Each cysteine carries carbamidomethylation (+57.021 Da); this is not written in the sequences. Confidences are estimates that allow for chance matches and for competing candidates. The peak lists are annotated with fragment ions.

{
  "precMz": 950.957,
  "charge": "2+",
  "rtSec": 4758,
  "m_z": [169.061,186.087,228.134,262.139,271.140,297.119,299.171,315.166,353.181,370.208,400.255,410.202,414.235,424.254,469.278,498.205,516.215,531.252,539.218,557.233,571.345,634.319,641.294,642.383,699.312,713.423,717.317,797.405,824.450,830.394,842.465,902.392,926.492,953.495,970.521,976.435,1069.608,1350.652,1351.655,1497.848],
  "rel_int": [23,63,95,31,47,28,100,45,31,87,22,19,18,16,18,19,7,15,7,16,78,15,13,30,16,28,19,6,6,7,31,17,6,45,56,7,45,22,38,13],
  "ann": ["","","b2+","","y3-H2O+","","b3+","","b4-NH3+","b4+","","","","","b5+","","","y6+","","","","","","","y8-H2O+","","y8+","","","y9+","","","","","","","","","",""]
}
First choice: VQAAVGPMTESLGEGQGQAA
Confidence in the match: 0.90
Elemental formula: C78H129N23O30S
Theoretical neutral mass: 1899.8996 Da
Explained intensity: 36%
Backbone bonds with an ion: 7 of 19
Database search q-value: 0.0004
Protein's organism: Salmo salar
Specificity: one end was not made by the enzyme
Residues the ladder does not order: V1-Q2, G6-S11, G13-E14, G15-A20

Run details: The sample originates from Salmo salar. Sample details: material: blood plasma. Proteins were digested with trypsin. MS/MS acquired on Q Exactive.